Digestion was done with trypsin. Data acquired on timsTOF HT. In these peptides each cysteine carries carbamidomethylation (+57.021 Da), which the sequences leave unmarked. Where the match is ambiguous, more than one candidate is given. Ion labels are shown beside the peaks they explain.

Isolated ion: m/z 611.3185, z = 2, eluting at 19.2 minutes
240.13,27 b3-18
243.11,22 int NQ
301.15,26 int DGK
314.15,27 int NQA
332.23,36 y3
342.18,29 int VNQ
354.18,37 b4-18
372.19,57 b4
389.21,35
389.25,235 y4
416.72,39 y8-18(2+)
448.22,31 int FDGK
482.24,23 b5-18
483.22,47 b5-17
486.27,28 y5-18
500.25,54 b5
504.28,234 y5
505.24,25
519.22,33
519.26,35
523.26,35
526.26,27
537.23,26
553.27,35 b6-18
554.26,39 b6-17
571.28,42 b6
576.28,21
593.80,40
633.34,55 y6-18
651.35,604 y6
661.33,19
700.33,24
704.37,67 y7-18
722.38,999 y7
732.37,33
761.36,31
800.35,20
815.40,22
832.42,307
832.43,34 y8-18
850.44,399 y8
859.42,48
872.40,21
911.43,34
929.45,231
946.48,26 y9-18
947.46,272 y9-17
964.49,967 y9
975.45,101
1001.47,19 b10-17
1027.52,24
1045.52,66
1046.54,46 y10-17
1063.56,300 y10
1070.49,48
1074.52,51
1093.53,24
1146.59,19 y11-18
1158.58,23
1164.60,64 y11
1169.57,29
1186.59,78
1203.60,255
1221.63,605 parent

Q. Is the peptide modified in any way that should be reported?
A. Nope.

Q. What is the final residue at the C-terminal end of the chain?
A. Lysine, i.e. K.

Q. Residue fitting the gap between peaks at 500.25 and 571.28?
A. The interval measures 71.03 and matches alanine (A), residue mass 71.04.

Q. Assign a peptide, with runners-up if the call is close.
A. GTVNQAFDGKGK
Match confidence: very strong, 99%

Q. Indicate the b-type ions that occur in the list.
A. b4, b5 and b6.